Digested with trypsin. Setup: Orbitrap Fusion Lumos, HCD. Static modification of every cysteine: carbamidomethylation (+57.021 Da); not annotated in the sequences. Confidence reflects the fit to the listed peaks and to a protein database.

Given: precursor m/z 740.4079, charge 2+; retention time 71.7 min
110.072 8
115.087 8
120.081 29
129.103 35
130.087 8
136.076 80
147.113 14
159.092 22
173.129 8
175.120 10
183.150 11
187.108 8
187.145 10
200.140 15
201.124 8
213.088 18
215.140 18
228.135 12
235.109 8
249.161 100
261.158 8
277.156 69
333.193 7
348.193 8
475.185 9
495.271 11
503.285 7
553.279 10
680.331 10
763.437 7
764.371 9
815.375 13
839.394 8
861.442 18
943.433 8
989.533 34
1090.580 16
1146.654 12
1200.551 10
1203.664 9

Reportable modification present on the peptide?
No, none.

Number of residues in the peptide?
A total of 12 residues.

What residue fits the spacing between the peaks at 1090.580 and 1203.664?
The residue mass of leucine or isoleucine (L/I) is 113.084, which matches the gap of 113.084.

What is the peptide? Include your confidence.
LYITPEFLELNK (confident)

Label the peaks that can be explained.
147.113 [y1], 261.158 [y2], 503.285 [y4], 763.437 [y6], 989.533 [y8], 495.271 [y8++], 1090.580 [y9], 1203.664 [y10], 277.156 [b2], 129.103 [y1-H2O], 130.087 [y1-NH3], 249.161 [a2], 187.145 [int IT-CO], 200.140 [int LN-CO], 215.140 [int IT], 228.135 [int LN], 120.081 [immonium F], 136.076 [immonium Y]
Probable second peptide in the scan: LYAWQFDGYWK (2+), giving 333.193 [y2], 348.193 [b3], 553.279 [y4], 815.375 [y6], 943.433 [y7], 1200.551 [y9]